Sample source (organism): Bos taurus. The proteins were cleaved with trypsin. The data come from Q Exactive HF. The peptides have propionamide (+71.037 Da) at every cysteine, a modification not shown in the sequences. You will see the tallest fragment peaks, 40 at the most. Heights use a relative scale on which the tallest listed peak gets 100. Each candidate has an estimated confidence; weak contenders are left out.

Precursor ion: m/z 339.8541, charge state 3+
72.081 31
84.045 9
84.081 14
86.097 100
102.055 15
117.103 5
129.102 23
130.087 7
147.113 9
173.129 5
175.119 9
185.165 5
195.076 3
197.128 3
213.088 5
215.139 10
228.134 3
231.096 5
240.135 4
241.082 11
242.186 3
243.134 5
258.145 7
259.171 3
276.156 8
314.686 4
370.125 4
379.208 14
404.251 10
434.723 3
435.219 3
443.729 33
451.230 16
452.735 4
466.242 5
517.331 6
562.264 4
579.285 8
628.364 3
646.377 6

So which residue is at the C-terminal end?
Lysine, written K.

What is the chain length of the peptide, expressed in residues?
Residues: 8.

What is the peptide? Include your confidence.
* LEEELKEK (secure)

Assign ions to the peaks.
| m/z | ion |
|---|---|
| 84.045 | imm. E-H2O |
| 84.081 | imm. K-NH3 |
| 86.097 | imm. L/I |
| 102.055 | imm. E |
| 129.102 | y(1)-H2O |
| 130.087 | y(1)-NH3 |
| 147.113 | y(1) |
| 215.139 | a(2) |
| 242.186 | internal LK |
| 243.134 | b(2) |
| 258.145 | y(2)-H2O |
| 259.171 | y(4)^2 |
| 276.156 | y(2) |
| 314.686 | y(5)-H2O^2 |
| 379.208 | y(6)-H2O^2 |
| 404.251 | y(3) |
| 443.729 | y(7)-H2O^2 |
| 452.735 | y(7)^2 |
| 517.331 | y(4) |
| 628.364 | y(5)-H2O |
| 646.377 | y(5) |

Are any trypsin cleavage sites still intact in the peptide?
Number missed: 1, directly after K6.

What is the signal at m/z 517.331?
m/z 517.331 is assigned as y(4), that is, the last 4 residues (LKEK), charge 1+.

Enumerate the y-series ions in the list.
y1, y2, y3, y4, y5 and y7.